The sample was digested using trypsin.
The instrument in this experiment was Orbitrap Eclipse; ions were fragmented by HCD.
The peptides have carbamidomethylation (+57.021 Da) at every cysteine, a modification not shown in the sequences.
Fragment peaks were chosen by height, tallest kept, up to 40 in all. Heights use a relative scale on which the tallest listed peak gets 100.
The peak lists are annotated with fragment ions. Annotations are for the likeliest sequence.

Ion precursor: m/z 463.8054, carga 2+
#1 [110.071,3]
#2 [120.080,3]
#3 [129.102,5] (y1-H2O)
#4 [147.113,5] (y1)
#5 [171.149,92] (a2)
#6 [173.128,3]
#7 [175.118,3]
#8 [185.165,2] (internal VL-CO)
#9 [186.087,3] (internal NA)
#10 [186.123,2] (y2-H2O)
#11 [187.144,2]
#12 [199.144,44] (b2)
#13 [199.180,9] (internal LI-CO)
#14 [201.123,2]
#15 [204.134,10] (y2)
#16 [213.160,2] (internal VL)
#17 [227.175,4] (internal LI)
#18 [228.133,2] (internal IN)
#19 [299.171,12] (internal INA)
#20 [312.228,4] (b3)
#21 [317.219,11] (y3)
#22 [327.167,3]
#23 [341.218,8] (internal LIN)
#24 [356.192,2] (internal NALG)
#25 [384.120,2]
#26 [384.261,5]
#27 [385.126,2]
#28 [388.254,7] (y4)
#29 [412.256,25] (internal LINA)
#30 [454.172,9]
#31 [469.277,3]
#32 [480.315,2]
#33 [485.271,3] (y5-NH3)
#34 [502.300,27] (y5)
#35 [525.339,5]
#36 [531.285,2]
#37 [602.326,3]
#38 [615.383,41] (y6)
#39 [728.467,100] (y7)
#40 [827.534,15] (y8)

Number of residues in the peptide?
Peptide length = 9 residues.

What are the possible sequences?
VVLINALGK (prob. 99%)

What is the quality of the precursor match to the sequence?
We calculate m/z 463.8053, so the error is +0.2 ppm.

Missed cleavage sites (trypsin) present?
None were missed.

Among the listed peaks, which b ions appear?
b2 and b3.